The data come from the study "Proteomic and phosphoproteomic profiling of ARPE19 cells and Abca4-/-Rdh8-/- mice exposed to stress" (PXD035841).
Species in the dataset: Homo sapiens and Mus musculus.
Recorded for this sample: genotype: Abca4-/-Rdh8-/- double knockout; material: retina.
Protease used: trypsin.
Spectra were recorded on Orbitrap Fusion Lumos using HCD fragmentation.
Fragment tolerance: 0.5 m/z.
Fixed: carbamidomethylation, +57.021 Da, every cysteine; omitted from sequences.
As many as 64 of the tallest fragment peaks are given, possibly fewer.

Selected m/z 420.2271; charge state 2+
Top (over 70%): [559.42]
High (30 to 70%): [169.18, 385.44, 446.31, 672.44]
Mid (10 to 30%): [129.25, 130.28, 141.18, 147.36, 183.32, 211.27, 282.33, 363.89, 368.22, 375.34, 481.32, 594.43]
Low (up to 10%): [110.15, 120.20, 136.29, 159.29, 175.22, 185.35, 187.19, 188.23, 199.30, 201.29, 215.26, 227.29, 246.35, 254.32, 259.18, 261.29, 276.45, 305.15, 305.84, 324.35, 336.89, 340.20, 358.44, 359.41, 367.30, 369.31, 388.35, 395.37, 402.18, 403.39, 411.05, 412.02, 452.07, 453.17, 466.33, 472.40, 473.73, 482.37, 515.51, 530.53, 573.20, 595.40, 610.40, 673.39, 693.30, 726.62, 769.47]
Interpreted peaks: 175.22 is y1 +R; 246.35 is y2 +A; 359.41 is y3 +L; 610.40 is y5 +HN; 367.30 is b3 +QTH; 481.32 is b4 +N; 594.43 is b5 +L; 110.15 is immonium H; 482.37 is b4+i; 595.40 is b5+i
Best match: QTHNLAR (0.55) or HQTNLAR (0.35)
Neutral mass: 838.440 Da